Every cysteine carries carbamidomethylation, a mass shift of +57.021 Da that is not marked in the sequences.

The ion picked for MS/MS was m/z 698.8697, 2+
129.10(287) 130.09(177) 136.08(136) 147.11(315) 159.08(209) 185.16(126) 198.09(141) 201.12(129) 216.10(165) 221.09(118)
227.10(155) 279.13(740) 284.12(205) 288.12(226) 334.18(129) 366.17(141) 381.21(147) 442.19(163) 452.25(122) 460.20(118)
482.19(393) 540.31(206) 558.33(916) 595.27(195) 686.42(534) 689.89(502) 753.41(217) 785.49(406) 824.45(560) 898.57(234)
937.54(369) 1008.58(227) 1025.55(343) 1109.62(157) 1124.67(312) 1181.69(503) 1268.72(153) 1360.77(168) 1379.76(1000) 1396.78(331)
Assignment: TGETAIATTVAYAK (near certain, 99%)
Cleavages seen: 9 of 13 | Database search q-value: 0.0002 | Neutral mass: 1395.725 Da
Fragment assignments: 129.10 (y1-18); 130.09 (y1-17); 136.08 (imm(Y)); 147.11 (y1); 159.08 (b2); 201.12 (y2-17); 288.12 (b3); 334.18 (int VAY); 381.21 (y3); 442.19 (b5-18); 452.25 (y4); 460.20 (b5); 753.41 (y7); 824.45 (y8); 937.54 (y9); 1008.58 (y10); 1109.62 (y11)

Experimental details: The enzyme used for digestion was trypsin. Fragment peaks have been charge-reduced to 1+ wherever their charge could be determined.